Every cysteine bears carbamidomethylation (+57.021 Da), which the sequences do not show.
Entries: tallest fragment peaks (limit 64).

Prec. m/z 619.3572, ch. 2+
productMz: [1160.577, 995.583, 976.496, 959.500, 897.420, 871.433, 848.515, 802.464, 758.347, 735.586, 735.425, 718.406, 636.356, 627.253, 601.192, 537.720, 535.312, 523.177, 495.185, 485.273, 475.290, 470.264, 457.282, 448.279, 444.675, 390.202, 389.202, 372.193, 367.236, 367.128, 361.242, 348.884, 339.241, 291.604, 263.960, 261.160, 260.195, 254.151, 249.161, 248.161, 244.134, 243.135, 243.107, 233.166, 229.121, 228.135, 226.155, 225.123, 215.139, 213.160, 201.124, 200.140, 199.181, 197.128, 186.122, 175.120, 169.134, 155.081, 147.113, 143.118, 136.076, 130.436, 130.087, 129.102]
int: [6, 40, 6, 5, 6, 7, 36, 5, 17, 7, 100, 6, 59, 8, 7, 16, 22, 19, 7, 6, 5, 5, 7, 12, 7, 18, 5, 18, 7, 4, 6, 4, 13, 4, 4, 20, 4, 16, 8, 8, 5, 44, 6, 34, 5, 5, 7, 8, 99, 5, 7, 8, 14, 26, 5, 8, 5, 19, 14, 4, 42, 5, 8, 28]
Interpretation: EIFIVTSSLTK
Conf.: 0.99
Mods: none
Error: +2.7 ppm
Bonds covered: 9 of 10
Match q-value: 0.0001
Fragment matches: 129.10: y1-H2O | 130.09: y1-NH3 | 147.11: y1 | 201.12: internal-VT | 213.16: internal-IV | 215.14: a2 | 225.12: b2-H2O | 233.17: internal-IF-CO | 243.14: b2 | 248.16: y2 | 261.16: internal-IF | 361.24: y3 | 372.19: b3-H2O | 389.20: internal-TSSL | 390.20: b3 | 448.28: y4 | 485.27: b4-H2O | 535.31: y5 | 636.36: y6 | 718.41: y7-NH3 | 735.43: y7 | 848.52: y8 | 995.58: y9

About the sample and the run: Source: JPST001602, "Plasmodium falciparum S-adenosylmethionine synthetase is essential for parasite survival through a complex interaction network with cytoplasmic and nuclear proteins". Sample conditions: organism: Plasmodium falciparum; strain: NF54; extract: streptavidin pull-down of biotinylated proteins; method: nanoLC-MS/MS Orbitrap Exploris 480 DDA positive mode. The digest was prepared with trypsin. MS2 fragmentation method: HCD.